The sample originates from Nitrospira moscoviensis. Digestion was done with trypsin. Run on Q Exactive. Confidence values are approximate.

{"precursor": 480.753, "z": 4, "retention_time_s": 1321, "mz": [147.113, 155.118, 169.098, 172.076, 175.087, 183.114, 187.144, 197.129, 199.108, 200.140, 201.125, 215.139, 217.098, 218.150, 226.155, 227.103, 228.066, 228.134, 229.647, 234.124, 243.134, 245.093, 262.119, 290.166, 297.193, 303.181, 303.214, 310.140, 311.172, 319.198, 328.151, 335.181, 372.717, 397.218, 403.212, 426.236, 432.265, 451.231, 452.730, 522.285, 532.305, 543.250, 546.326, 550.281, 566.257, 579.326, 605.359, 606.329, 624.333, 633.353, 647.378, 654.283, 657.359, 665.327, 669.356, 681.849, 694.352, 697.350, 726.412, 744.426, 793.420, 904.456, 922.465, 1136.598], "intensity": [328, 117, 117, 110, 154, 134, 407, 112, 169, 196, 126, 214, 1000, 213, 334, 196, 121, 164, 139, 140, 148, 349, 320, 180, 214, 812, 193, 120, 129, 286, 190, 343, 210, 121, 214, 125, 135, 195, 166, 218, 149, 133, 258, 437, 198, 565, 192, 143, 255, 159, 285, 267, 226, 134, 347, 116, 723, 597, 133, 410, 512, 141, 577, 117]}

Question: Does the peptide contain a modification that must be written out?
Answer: The answer is no.

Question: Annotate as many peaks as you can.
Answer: 147.113 -> y1, 234.124 -> a2, 245.093 -> b2-NH3, 262.119 -> b2, 290.166 -> y4++, 297.193 -> internal-PKA, 303.214 -> y2, 310.140 -> internal-PET-H2O, 328.151 -> internal-PET, 397.218 -> y6++, 426.236 -> internal-KAPE, 452.730 -> y7-H2O++, 579.326 -> y4, 624.333 -> internal-PKAPET, 681.849 -> y11++, 694.352 -> y5, 793.420 -> y6, 904.456 -> y7-H2O, 922.465 -> y7, 1136.598 -> y9

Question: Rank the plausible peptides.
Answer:
1. FNPKAPETIEVDFERK - 99%
Likely co-fragmented peptide: M[Oxidation]VRFFPTNLTAK/3 at m/z 480.93, with 218.150 -> y2, 319.198 -> y3, 403.212 -> b3, 546.326 -> y5, 550.281 -> b4, 647.378 -> y6, 697.350 -> b5, 744.426 -> y7